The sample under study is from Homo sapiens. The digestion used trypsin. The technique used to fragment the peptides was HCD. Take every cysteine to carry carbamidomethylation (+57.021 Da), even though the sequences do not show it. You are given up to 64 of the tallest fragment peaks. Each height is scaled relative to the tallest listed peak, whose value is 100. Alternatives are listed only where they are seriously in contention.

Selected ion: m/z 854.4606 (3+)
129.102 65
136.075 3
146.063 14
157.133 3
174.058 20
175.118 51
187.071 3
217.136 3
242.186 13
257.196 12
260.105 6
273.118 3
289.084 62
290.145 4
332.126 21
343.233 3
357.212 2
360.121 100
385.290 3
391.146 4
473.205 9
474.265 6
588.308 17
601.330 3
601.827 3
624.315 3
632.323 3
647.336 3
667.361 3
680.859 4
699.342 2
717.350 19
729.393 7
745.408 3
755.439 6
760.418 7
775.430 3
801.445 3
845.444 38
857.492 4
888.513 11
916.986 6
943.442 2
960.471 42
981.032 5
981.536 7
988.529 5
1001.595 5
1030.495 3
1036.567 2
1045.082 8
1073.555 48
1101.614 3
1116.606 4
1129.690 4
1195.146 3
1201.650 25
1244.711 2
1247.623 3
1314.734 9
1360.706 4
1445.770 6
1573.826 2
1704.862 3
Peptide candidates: {"(ac)-MDAIKKKMQMLKLDKENALDR": 0.50, "(ac)-MDAIKKKMQMLKLDKENAIDR": 0.50}
I/L variants: identical fragment masses.
Measured neutral mass: 2560.360 Da
Annotation under the best match:
y1	175.118
y2	290.145
y4	474.265
y5	588.308
y6	717.350
y7	845.444
y8	960.471
y9	1073.555
y10	1201.650
y10^2+	601.330
y11	1314.734
y12	1445.770
y13	1573.826
y14	1704.862
y15^2+	916.986
y16^2+	981.032
y17^2+	1045.082
y18^2+	1101.614
b1	174.058
b2	289.084
b3	360.121
b4	473.205
b6	729.393
b7	857.492
b8	988.529
b10	1247.623
b10^2+	624.315
b11	1360.706
b11^2+	680.859
b13^2+	801.445
y2-NH3	273.118
y6-H2O	699.342
y8-NH3	943.442
y17-NH3^2+	1036.567
a1	146.063
a3	332.126
internal-DA	187.071
internal-IK	242.186
internal-KK	257.196
internal-MQ	260.105
internal-KLD	357.212
internal-KKK	385.290
internal-MQM	391.146
y10^2+ isotope	601.827
y16^2+ isotope	981.536